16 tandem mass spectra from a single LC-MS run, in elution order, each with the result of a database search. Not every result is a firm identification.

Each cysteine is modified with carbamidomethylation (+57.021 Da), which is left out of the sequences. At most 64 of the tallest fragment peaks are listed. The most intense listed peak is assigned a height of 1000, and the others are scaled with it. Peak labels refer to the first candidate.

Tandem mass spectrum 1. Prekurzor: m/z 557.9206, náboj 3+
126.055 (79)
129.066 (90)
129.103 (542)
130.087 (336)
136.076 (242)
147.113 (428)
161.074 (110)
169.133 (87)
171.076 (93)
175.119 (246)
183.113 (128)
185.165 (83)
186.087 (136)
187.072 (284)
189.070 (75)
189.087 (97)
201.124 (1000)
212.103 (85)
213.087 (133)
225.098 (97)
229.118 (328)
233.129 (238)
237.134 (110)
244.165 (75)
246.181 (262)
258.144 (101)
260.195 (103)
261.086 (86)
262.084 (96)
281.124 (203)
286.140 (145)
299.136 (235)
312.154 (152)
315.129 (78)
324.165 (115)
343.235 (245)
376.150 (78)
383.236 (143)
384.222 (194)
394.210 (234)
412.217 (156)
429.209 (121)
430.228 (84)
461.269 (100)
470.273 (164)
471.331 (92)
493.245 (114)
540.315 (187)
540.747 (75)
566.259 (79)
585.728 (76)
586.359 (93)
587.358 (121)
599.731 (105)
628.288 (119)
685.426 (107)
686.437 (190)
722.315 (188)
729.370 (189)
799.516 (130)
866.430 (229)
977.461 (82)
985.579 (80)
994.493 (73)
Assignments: y1-H2O 129.103 | y1-NH3 130.087 | y1 147.113 | a2 201.124 | b2 229.118 | y2 246.181 | a3 258.144 | b3 286.140 | int VSH 324.165 | y3 383.236 | y4 470.273 | y10++ 628.288 | y12++ 722.315 | y6 729.370 | y7 866.430 | y8-NH3 977.461 | y8 994.493
Peptide candidates:
- VEGMTCQHCVSHVK, probability 99%
Theoretical neutral mass: 1670.7327 Da; Cleavage: one end was not made by the enzyme

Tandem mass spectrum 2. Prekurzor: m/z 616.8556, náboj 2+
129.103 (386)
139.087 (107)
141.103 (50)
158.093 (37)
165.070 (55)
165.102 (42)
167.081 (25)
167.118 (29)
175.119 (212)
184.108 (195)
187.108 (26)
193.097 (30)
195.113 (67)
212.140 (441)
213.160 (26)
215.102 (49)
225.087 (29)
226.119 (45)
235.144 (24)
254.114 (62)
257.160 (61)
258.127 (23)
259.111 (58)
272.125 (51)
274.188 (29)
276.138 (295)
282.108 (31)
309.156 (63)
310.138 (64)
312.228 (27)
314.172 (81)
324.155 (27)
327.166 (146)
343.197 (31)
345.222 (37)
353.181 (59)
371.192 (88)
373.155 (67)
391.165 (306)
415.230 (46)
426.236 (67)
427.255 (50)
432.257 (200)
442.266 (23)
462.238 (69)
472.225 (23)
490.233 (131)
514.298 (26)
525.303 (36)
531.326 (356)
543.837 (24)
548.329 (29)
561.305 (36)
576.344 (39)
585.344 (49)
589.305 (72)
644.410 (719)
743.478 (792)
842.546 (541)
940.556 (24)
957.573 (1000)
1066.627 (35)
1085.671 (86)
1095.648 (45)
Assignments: y1-NH3 158.093 | y1 175.119 | int VS 187.108 | b2-CH4SO 212.140 | int VI 213.160 | int DV 215.102 | y2-NH3 257.160 | b2-H2O 258.127 | b2-NH3 259.111 | y2 274.188 | b2 276.138 | int VVI 312.228 | int DVV 314.172 | b3-CH4SO 327.166 | int KDV 343.197 | y3 345.222 | b3-H2O 373.155 | b3 391.165 | y4-NH3 415.230 | b4-CH4SO 426.236 | int DVVI 427.255 | y4 432.257 | int KDVV 442.266 | a4 462.238 | b4-H2O 472.225 | b4 490.233 | y5-NH3 514.298 | b5-CH4SO 525.303 | y5 531.326 | a5 561.305 | b5 589.305 | y6 644.410 | y7 743.478 | y8 842.546 | y9-NH3 940.556 | y9 957.573 | y10 1085.671
Peptide candidates:
- M(ox)KDVVIVSAVR, probability 75%

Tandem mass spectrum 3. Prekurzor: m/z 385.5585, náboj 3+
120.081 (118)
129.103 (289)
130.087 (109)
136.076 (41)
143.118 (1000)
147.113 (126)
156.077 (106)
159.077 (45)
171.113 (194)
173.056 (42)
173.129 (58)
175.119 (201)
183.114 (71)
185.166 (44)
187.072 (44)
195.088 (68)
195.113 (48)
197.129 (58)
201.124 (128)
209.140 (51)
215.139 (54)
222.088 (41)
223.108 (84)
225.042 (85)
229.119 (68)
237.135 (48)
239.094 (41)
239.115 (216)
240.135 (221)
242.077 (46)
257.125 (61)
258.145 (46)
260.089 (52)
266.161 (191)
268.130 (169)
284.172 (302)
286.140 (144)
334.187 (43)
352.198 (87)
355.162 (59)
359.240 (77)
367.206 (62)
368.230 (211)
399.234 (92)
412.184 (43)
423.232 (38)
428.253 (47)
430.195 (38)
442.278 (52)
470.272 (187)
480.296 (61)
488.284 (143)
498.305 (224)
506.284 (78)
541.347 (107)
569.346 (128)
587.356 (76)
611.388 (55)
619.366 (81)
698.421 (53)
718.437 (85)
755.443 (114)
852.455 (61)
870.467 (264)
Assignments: y1-H2O 129.103 | y1-NH3 130.087 | a2 143.118 | y1 147.113 | b2 171.113 | int GSI-H2O 240.135 | int DGS-H2O 242.077 | int GSI 258.145 | int DGS 260.089 | y2-H2O 266.161 | y2 284.172 | int GID 286.140 | int LTH-H2O 334.187 | int LTH 352.198 | y3-H2O 367.206 | y4-H2O 480.296 | y4 498.305 | y5 611.388 | y6 698.421 | y7 755.443 | y8-H2O 852.455 | y8 870.467
Peptide candidates:
- IGIDGSILTHK with an M+1 precursor, probability 99%
Theoretical neutral mass: 1152.6503 Da

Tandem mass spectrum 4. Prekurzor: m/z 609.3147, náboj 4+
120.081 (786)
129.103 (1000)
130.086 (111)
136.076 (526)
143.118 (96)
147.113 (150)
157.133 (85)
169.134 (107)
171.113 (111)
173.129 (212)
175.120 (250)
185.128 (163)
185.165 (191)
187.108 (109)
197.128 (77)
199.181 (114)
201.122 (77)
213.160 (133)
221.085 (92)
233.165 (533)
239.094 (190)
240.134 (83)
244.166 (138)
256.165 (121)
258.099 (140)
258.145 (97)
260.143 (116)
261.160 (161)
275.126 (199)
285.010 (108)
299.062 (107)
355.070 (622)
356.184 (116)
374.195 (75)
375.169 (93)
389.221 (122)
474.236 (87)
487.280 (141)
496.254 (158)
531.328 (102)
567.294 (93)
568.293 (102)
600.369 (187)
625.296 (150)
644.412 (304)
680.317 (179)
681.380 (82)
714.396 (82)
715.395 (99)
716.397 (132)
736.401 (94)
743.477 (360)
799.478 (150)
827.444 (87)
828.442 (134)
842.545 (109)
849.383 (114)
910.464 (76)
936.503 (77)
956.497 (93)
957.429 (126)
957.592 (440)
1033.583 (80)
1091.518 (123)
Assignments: F immonium 120.081 | y1 175.120 | b2 275.126 | b3-H2O 356.184 | b3 374.195 | b4 487.280 | y4 496.254 | b5 600.369 | y5 625.296 | b15-NH3++ 827.444 | y7 849.383 | y9 1091.518
Peptide candidates:
- HHVLIVGDNDKIEISHESFSR with an M+2 precursor, probability 90%
Theoretical neutral mass: 2431.2244 Da

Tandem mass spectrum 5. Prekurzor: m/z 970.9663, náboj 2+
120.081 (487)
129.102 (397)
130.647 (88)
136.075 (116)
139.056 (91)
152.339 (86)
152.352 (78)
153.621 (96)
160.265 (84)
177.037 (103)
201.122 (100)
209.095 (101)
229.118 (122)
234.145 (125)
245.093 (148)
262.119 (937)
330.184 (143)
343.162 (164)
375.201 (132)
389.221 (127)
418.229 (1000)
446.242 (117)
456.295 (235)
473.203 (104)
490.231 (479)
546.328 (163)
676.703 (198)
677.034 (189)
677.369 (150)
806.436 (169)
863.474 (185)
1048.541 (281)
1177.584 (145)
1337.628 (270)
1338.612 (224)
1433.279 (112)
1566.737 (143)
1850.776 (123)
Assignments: F immonium 120.081 | y1-H2O 129.102 | Y immonium 136.075 | int ID-CO 201.122 | int ID 229.118 | y2 234.145 | b2-NH3 245.093 | b2 262.119 | int NID 343.162 | b3 375.201 | int PYK 389.221 | y4 418.229 | int GPYK 446.242 | b4-NH3 473.203 | b4 490.231 | y5 546.328 | y7 806.436 | y10 1048.541 | y11 1177.584 | y12 1337.628
Peptide candidates:
- FNIDICEGQGPYKPSSK with an M+1 precursor, probability 99%
Theoretical neutral mass: 1938.9146 Da

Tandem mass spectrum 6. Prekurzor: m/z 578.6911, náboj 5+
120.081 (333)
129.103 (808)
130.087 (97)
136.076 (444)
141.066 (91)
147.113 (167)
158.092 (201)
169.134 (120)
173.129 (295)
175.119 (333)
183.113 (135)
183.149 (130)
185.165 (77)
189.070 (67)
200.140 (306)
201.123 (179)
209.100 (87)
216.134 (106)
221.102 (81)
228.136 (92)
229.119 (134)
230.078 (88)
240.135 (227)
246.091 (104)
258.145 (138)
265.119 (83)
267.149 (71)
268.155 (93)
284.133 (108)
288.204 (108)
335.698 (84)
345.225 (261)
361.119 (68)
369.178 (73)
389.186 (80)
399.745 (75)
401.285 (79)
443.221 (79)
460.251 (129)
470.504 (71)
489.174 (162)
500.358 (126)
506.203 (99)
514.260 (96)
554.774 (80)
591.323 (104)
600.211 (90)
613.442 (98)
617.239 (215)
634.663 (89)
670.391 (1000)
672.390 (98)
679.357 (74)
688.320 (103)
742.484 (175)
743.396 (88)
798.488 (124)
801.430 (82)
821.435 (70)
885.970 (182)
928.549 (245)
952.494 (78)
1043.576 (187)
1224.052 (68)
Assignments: y1-NH3 158.092 | y1 175.119 | int LGS-H2O 240.135 | b2 246.091 | int LGS 258.145 | y6++ 335.698 | y3 345.225 | b3 361.119 | int GSLM 389.186 | y7++ 399.745 | y4-NH3 443.221 | y4 460.251 | b4 489.174 | b5-NH3 600.211 | b5 617.239 | y17+++ 634.663 | y6 670.391 | y12++ 679.357 | y7 798.488 | y16++ 885.970
Peptide candidates:
- MNDQQLGSLMGDIKDNDSKKPIDVAR with an M+1 precursor, probability 99%
Theoretical neutral mass: 2887.4168 Da

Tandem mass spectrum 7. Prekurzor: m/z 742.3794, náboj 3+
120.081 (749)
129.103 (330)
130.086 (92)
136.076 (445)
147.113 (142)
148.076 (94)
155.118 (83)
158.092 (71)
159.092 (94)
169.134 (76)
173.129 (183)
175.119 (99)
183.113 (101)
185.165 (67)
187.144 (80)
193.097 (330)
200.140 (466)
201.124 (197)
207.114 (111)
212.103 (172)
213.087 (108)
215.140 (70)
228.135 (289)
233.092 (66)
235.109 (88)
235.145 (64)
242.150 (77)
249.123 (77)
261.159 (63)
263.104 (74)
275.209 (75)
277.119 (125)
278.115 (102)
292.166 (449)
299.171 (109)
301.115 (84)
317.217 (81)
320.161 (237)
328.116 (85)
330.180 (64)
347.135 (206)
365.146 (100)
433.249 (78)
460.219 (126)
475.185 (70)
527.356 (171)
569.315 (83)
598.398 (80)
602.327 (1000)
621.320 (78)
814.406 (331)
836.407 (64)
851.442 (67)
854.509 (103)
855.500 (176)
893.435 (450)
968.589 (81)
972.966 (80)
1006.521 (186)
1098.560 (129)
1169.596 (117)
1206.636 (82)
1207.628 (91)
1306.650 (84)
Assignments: F immonium 120.081 | y1-NH3 158.092 | a2 173.129 | y1 175.119 | b2-H2O 183.113 | b2 201.124 | b3-H2O 330.180 | y6 602.327 | y8 814.406 | b16-H2O++ 851.442 | y11 1098.560 | y12 1169.596 | y13 1306.650
Peptide candidates:
- LSFETLQVHAGQVPDPTTGAR with an M+1 precursor, probability 45%
- LSFETLQ(deam)VHAGQVPDPTTGAR, probability 45%

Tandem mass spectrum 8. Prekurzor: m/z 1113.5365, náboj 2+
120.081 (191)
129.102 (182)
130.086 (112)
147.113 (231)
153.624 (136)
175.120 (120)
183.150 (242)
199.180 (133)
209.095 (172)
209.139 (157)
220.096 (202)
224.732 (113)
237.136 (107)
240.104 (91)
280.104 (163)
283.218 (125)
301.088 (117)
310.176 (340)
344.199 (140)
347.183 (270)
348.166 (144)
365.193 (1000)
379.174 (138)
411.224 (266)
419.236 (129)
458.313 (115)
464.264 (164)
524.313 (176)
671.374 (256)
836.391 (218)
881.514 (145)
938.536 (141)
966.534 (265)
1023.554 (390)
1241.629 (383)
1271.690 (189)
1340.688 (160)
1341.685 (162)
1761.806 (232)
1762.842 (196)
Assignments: F immonium 120.081 | y1-H2O 129.102 | y1-NH3 130.086 | y1 147.113 | int HV-CO 209.139 | int HV 237.136 | y2 310.176 | b3-H2O 347.183 | b3-NH3 348.166 | b3 365.193 | y3 411.224 | b4 464.264 | y4 524.313 | y5 671.374 | y7 881.514 | y8 938.536 | y15 1761.806
Peptide candidates:
- INHVDFCDANTGPIFLTYK with an M+1 precursor, probability 98%
Theoretical neutral mass: 2224.0623 Da

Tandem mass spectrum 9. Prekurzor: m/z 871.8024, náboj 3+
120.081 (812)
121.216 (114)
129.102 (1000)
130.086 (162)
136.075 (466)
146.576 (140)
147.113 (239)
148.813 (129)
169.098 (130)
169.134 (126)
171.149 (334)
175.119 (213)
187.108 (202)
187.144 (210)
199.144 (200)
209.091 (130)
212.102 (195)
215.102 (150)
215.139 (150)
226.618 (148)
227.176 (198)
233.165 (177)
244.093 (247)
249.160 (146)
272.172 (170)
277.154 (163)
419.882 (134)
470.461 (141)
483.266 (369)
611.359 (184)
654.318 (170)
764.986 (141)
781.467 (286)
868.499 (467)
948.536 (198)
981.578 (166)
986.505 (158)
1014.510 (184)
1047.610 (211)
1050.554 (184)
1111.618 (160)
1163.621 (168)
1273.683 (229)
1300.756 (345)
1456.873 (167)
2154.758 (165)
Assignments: F immonium 120.081 | a2 171.149 | y1 175.119 | b2 199.144 | y2 272.172 | y4 483.266 | y5 611.359 | y7 781.467 | y8 868.499 | y9 981.578 | b9 1014.510
Peptide candidates:
- VVDSLKENEVEFIELSGIKPNPR with an M+1 precursor, probability 75%
- VVDSLKEN(deam)EVEFIELSGIKPNPR, probability 15%

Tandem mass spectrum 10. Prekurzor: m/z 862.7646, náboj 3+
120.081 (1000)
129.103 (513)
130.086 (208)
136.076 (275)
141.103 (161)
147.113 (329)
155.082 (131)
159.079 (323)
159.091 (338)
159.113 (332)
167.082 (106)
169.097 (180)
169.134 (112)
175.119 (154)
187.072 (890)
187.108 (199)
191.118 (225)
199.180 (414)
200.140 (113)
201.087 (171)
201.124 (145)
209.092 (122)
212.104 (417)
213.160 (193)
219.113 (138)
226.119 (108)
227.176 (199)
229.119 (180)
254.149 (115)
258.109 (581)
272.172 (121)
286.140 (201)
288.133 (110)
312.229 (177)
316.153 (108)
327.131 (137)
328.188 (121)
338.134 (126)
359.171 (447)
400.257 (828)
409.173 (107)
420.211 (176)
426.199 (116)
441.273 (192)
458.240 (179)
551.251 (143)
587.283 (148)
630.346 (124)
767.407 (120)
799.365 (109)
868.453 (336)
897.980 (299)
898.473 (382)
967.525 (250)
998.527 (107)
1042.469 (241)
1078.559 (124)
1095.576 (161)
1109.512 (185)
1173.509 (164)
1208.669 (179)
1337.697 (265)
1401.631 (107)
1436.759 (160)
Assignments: F immonium 120.081 | y1-H2O 129.103 | y1-NH3 130.086 | int AP-CO 141.103 | y1 147.113 | int PG 155.082 | a2 159.079 | int SV-CO 159.113 | int AP 169.097 | b2 187.072 | int SV 187.108 | int AF-CO 191.118 | int EA 201.087 | int VT 201.124 | int AF 219.113 | int VE 229.119 | int PGV 254.149 | b3 258.109 | int SVE 316.153 | y4 400.257 | y6 630.346 | y7 767.407 | y8 868.453 | y16++ 898.473 | y9 967.525 | y10-NH3 1078.559 | y10 1095.576 | y11 1208.669 | y12 1337.697 | y13 1436.759
Peptide candidates:
- GEAFSVEAPN(deam)FVELQVTHTEPGVK, probability 55%
- GEAFSVEAPNFVELQVTHTEPGVK with an M+1 precursor, probability 40%

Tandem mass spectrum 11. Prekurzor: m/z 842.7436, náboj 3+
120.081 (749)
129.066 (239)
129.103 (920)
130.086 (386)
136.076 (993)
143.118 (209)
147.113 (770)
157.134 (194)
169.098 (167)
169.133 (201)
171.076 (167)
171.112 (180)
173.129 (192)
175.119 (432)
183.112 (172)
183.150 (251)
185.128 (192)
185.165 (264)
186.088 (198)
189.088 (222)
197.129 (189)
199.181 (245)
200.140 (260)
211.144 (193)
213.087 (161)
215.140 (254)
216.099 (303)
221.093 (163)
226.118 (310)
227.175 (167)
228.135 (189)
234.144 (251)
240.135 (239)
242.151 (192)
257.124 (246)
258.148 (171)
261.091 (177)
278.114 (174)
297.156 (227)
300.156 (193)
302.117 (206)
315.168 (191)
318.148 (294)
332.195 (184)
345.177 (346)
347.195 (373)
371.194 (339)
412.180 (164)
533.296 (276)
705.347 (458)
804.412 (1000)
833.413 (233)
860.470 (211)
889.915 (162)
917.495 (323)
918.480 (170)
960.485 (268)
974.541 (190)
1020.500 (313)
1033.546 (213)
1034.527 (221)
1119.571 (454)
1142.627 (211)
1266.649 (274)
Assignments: y1-H2O 129.103 | y1-NH3 130.086 | y1 147.113 | b2-H2O 171.076 | b2 189.088 | y2 234.144 | y5-H2O++ 258.148 | int VNT-H2O 297.156 | int AVE 300.156 | b3-H2O 302.117 | int VNT 315.168 | y3-H2O 345.177 | y5 533.296 | y7 705.347 | y8 804.412 | y9 917.495
Peptide candidates:
- STMENLKDM(ox)IDVNTIVGDAVESK with an M+1 precursor, probability 85%
Theoretical neutral mass: 2524.2037 Da

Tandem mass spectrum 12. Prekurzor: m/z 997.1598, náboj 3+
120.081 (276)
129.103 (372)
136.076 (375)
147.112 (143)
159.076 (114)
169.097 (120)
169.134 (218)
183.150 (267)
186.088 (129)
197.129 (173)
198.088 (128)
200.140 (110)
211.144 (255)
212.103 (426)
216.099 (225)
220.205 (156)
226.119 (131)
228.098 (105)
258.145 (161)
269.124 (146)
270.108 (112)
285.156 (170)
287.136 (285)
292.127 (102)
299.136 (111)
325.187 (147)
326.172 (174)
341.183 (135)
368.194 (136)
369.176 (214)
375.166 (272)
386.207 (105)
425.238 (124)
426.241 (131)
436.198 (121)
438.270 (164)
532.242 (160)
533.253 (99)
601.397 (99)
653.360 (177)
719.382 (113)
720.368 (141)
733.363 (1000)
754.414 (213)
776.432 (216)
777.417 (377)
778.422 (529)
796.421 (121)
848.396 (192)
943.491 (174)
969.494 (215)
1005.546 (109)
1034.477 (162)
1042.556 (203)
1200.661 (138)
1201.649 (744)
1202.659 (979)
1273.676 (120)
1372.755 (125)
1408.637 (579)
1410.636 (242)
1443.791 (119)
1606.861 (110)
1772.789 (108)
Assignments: Y immonium 136.076 | b3-H2O 198.088 | int PGG 212.103 | b3 216.099 | int GAP 226.119 | int VSA 258.145 | int QPV 325.187 | int PNY 375.166 | y3 436.198 | int PGGLL 438.270 | b8 653.360 | y6 733.363 | b9 754.414 | y7 848.396 | b11 969.494 | y8 1034.477 | y11 1408.637
Peptide candidates:
- SGAPGGLLTSQPVSASAVPNYWDPTVTCR with an M+1 precursor, probability 90%
Theoretical neutral mass: 2987.4447 Da

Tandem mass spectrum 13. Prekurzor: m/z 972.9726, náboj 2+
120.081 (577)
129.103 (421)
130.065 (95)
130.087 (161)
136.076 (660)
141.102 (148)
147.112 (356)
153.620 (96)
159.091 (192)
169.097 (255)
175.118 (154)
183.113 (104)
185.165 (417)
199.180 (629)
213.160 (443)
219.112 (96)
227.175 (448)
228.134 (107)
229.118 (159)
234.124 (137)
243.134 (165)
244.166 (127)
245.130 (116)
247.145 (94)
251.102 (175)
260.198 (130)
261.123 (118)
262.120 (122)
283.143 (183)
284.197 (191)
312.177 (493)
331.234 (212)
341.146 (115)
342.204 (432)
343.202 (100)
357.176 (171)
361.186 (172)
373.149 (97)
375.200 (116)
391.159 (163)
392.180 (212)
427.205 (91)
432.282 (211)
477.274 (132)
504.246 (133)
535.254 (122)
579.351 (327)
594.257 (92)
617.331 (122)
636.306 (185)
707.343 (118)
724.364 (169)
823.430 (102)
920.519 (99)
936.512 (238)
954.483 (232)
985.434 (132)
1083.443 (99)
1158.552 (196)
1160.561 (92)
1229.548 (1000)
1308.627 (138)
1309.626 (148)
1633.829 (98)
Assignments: F immonium 120.081 | y1-H2O 129.103 | y1-NH3 130.087 | Y immonium 136.076 | y1 147.112 | a2 199.180 | b2 227.175 | y2 260.198 | y3 331.234 | b3 342.204 | int NIF 375.200 | int LDY 392.180 | y4 432.282 | y5 579.351 | b5 636.306 | y8 920.519 | y11 1308.627 | y11 iso1 1309.626
Peptide candidates:
- ILDYMNNCNNIFTALK with an M+1 precursor, probability 98%
Theoretical neutral mass: 1942.9281 Da

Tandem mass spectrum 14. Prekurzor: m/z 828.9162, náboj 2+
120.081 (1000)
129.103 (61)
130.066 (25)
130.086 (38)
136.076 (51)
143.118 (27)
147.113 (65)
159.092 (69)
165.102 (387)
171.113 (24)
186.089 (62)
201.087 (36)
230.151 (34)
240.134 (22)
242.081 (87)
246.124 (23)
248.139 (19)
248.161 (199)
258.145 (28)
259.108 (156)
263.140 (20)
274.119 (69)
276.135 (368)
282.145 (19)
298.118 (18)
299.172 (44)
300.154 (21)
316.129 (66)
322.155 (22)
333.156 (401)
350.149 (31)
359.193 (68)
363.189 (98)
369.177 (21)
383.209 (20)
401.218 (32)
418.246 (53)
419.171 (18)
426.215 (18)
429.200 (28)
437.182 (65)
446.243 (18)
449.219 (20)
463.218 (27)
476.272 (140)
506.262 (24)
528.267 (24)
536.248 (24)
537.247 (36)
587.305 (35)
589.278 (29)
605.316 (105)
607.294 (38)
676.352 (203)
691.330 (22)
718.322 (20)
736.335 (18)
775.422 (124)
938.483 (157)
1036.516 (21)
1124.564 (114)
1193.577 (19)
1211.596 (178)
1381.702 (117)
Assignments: F immonium 120.081 | y1-H2O 129.103 | y1-NH3 130.086 | y1 147.113 | a3 230.151 | b3-H2O 240.134 | b3 258.145 | int LNA 299.172 | y3 359.193 | int FLNA 446.243 | y4 506.262 | y12-NH3++ 691.330 | y9 1036.516
Peptide candidates:
- GSLNTFLNAMTFPDK with an M+1 precursor, probability 30%

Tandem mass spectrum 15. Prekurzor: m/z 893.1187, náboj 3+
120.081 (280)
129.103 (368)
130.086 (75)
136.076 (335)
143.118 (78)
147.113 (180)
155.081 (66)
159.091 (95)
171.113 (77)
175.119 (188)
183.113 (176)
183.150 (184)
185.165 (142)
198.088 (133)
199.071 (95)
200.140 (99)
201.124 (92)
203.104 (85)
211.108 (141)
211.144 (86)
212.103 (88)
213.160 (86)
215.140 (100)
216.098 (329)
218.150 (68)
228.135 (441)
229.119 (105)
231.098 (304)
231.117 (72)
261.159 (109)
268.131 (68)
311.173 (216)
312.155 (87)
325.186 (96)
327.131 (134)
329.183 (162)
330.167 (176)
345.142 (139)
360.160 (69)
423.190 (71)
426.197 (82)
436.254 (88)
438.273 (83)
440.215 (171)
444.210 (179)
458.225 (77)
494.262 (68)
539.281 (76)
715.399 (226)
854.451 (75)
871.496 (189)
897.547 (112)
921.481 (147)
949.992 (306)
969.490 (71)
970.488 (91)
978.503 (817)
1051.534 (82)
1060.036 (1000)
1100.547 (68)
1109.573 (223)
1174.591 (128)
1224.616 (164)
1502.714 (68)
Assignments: Y immonium 136.076 | int GP 155.081 | W immonium 159.091 | y1 175.119 | int PI-CO 183.150 | int NT-H2O 198.088 | a2 200.140 | int EV-CO 201.124 | int TE-CO 203.104 | b2-NH3 211.108 | int PI 211.144 | int GGP 212.103 | int NT 216.098 | b2 228.135 | int EV 229.119 | int TE 231.098 | b3-H2O 311.173 | b3-NH3 312.155 | int GGPI 325.186 | int NTE-H2O 327.131 | b3 329.183 | int TEV 330.167 | int NTE 345.142 | y8++ 436.254 | int PILN 438.273 | b4-H2O 440.215 | int NTEV 444.210 | b4 458.225 | b5-H2O 539.281 | y7 715.399 | y8 871.496 | y16++ 921.481 | y17++ 949.992 | y9-NH3 969.490 | y9-NH3 iso1 970.488 | y18++ 978.503 | y19++ 1060.036 | y10-NH3 1100.547 | y20++ 1109.573 | y22++ 1224.616
Peptide candidates:
- INTEVYGGPILNTWMDRPLAMAGR with an M+2 precursor, probability 90%
Theoretical neutral mass: 2674.3360 Da

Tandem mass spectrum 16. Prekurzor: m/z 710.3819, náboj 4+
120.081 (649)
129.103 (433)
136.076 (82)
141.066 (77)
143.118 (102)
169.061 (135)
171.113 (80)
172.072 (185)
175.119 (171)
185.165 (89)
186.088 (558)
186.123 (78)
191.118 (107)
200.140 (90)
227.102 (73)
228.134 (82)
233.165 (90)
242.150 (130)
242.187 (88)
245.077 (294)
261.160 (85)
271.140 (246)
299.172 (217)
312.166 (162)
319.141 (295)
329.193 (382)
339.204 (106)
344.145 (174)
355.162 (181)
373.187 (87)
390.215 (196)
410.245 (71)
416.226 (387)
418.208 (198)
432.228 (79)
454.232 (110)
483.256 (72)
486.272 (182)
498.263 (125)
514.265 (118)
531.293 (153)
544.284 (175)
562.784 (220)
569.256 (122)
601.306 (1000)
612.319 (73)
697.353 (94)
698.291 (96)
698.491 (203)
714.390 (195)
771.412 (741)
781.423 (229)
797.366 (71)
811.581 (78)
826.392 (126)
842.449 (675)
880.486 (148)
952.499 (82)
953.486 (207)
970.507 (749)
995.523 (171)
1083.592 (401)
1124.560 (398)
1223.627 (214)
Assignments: none made
Peptide candidates: unidentified

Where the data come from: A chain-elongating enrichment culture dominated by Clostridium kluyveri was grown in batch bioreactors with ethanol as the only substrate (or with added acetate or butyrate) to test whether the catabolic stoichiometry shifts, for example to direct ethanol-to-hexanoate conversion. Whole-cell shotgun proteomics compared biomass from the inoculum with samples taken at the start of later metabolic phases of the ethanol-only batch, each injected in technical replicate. The sample: organism: Clostridium kluyveri-dominated enrichment culture; material: cell pellet; medium: mineral medium. Proteolytic enzyme: trypsin. Acquired on Q Exactive with HCD.